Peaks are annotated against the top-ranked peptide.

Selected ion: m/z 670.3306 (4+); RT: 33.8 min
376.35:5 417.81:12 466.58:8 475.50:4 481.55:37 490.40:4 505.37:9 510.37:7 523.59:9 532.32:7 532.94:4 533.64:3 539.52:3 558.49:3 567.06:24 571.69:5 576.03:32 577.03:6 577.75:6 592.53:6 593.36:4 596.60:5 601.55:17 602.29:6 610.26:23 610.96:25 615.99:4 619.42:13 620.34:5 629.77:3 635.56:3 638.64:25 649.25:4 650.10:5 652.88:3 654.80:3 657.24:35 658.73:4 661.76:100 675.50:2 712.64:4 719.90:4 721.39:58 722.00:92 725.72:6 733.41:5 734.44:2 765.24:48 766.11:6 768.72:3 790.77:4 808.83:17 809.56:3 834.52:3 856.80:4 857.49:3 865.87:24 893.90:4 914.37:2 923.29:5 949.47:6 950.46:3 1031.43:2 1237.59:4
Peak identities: 376.35 y1, 505.37 y2, 675.50 y4, 721.39 y11^2, 481.55 y11^3, 765.24 y12^2, 808.83 y13^2, 865.87 y14^2, 490.40 b2, 619.42 b3, 733.41 b4, 834.52 b5, 417.81 b5^2, 949.47 b6, 576.03 b8^2, 1237.59 b9, 601.55 y3-17 or b3-18, 620.34 b3 isotope, 734.44 b4 isotope, 950.46 b6 isotope
Putative IDs:
  [TMT6plex]-M[Oxidation]LENTDNSSPSTEHSQGLEK[TMT6plex] | 0.99
PTMs: a TMT 6/10/11-plex tag on the N-terminus, oxidation on M1 and a TMT 6/10/11-plex tag on K20
Molecular formula: C104[13C]8H182N28[15N]2O43S
Calculated monoisotopic mass: 2677.2907 Da
Intensity explained: 38%
Backbone bonds with an ion: 11 of 19
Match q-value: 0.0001
Organism: Homo sapiens
Order taken from the database: M1-L2, P10-Q16, G17-L18

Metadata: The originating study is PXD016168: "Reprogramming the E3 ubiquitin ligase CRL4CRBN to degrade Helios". Sampled organism(s): Homo sapiens. Proteins were digested with trypsin. Mass spectrometer: Orbitrap Fusion Lumos. Fragmentation method: CID. Fragments were measured at unit resolution, so match them within 0.5 m/z.